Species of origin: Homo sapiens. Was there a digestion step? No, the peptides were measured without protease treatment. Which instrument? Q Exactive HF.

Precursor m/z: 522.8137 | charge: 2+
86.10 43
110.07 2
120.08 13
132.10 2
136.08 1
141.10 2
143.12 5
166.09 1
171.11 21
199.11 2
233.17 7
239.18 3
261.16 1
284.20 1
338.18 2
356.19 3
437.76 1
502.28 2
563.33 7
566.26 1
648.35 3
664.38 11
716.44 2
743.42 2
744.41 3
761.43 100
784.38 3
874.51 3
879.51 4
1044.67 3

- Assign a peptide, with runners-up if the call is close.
  VAIPTFRQL
Probability: 0.99
Other contenders: none close

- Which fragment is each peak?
  132.10 = y1, 563.33 = y4, 664.38 = y5, 761.43 = y6, 874.51 = y7, 437.76 = y7++, 171.11 = b2, 284.20 = b3, 743.42 = y6-H2O, 744.41 = y6-NH3, 143.12 = a2, 199.11 = int PT, 502.28 = int PTFR, 86.10 = imm(L/I), 120.08 = imm(F)

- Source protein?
  Collagen alpha-3(VI) chain (COL6A3, P12111), residues 1186 to 1194.